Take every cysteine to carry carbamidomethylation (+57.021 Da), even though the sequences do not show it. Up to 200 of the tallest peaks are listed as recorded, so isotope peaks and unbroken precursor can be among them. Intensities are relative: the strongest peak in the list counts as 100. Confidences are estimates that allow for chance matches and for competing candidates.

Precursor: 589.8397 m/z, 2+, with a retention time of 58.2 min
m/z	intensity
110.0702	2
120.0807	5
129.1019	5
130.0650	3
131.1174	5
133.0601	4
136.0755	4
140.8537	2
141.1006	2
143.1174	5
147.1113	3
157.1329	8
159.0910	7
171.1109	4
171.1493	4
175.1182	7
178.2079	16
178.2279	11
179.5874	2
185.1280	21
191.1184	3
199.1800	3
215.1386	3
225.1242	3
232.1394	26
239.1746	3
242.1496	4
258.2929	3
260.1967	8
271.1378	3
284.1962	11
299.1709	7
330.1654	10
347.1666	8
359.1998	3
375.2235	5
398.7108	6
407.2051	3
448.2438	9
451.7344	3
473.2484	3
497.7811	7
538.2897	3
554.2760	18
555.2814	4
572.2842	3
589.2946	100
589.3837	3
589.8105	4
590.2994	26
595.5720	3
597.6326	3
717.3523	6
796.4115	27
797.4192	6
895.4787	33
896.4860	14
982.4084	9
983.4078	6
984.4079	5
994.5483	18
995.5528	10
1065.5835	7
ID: LAVVK(gg)FTMR - very high, 99%
Formula: C53H91N15O13S
Precursor error: +0.6 ppm
Intensity explained: 40%
Bond coverage: 7 of 8
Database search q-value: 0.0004
Source protein: Thioredoxin-like protein 1 (TXNL1, O43396)
Taxon: Homo sapiens
Precursor neutral mass: 1177.665 Da
Order not shown by the fragments: T7-M8
Assignments: immonium F (120.0807) | internal-AV-CO (143.1174) | a_2 (157.1329) | internal-AV (171.1109) | y_1 (175.1182) | b_2 (185.1280) | b_3 (284.1962) | y_5^2 (398.7108) | y_3 (407.2051) | y_6^2 (448.2438) | y_7^2 (497.7811) | y_4 (554.2760) | y_4 13C (555.2814) | y_5 (796.4115) | y_5 13C (797.4192) | y_6 (895.4787) | y_6 13C (896.4860) | y_7 (994.5483) | y_7 13C (995.5528) | y_8 (1065.5835)

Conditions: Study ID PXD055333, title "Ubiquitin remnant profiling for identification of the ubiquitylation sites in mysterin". The sample derives from Homo sapiens. The sample: strain: HEK293T; material: cells; genotype: mysterin ATPase mutant (K2426A/K2775A) overexpression; extract: K-ε-GG ubiquitin remnant peptide enrichment. The sample was digested using trypsin. MS2 spectra: HCD, acquired on Orbitrap Fusion Lumos.